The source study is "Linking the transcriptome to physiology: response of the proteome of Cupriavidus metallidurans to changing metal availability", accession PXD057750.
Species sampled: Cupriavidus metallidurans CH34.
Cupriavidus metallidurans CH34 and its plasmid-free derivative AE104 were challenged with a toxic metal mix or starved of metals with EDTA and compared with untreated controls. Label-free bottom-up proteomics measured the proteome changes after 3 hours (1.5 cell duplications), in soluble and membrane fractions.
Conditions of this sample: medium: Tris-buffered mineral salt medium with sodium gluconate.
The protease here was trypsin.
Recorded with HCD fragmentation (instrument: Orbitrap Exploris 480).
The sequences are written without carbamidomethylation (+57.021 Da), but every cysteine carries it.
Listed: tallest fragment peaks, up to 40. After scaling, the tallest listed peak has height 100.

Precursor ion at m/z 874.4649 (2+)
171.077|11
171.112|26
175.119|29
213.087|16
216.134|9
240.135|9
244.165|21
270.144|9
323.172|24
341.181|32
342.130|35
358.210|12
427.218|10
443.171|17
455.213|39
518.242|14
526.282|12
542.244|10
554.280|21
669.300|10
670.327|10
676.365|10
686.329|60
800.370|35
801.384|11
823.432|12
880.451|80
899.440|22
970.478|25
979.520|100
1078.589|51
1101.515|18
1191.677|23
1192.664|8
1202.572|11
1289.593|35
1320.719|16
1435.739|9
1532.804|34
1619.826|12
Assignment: KSPDELVVGFVSISDR 99%
Chemical formula: C77H126N20O26
Share of listed intensity explained: 52%
Cleavages seen: 11 of 15
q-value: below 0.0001
Protein match: Molybdopterin adenylyltransferase (mogA, Q1LK77)
Protein positions: 14-29
Peak annotations: 175.119 (y1), 213.087 (internal PD), 216.134 (b2), 342.130 (internal PDE), 455.213 (internal PDEL), 554.280 (internal PDELV), 676.365 (y6), 823.432 (y7), 880.451 (y8), 979.520 (y9), 1078.589 (y10), 1191.677 (y11), 1320.719 (y12), 1435.739 (y13), 1532.804 (y14), 1619.826 (y15)